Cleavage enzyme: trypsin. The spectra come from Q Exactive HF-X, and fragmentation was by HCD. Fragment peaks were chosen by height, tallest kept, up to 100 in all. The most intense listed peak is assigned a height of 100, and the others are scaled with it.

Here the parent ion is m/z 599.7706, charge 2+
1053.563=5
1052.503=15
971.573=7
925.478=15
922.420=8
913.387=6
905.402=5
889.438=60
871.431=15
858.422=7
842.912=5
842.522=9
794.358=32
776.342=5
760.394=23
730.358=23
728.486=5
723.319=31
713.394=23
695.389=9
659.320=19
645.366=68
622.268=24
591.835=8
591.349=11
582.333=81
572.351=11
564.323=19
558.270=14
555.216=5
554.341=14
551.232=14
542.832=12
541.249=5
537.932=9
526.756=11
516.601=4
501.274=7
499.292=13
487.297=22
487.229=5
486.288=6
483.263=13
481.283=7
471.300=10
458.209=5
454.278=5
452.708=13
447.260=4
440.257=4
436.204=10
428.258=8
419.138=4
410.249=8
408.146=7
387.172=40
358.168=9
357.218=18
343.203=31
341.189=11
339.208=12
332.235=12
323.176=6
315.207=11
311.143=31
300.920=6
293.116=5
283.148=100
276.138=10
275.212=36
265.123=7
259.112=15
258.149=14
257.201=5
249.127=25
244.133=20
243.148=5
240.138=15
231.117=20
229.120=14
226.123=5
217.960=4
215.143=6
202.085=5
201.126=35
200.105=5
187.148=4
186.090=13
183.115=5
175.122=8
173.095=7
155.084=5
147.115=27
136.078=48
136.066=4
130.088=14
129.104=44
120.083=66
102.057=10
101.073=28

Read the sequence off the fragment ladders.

The 2+ precursor at m/z 599.7706 corresponds to a neutral mass of 1197.527 Da.

y series from the C-terminal end, starting value H2O + H+ (19.018):
y1 175.122: +156.104 = R
y3 436.204: +261.082 = a mass that would fit C(+57.02) + T, or M(+15.99) + N
y4 551.232: +115.028 = D
y5 622.268: +71.036 = A
y6 723.319: +101.051 = T
y7 794.358: +71.039 = A
y8 922.420: +128.062 = Q
Remainder from the last y ion to MH+: 276.11 = a mass that would fit E + F

Result: [gap 276.11]QATAD[gap 261.082]R, incomplete where a mass is shown.

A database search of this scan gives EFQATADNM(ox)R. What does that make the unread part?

276.11 Da is EF, whose residues add up to 276.111.
261.082 Da is NM(ox), whose residues add up to 261.078.
Total: 1197.508 Da calculated, 1197.527 Da from the precursor.

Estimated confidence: confident
Fragment annotation: imm. F at 120.083 | b3-H2O at 387.172 | y7 at 794.358 | y6 at 723.319 | imm. Q at 101.073 | a2 at 249.127 | y5 at 622.268 | y7-CH4SO at 730.358 | y6-CH4SO at 659.320 | b2-H2O at 259.112 | y5-CH4SO at 558.270 | y4 at 551.232 | y8-H2O²⁺ at 452.708 | y3 at 436.204 | a1 at 102.057 | y8 at 922.420 | y1 at 175.122 | y8-CH4SO at 858.422 | b4-H2O at 458.209 | y4-CH4SO at 487.229 | y7-H2O at 776.342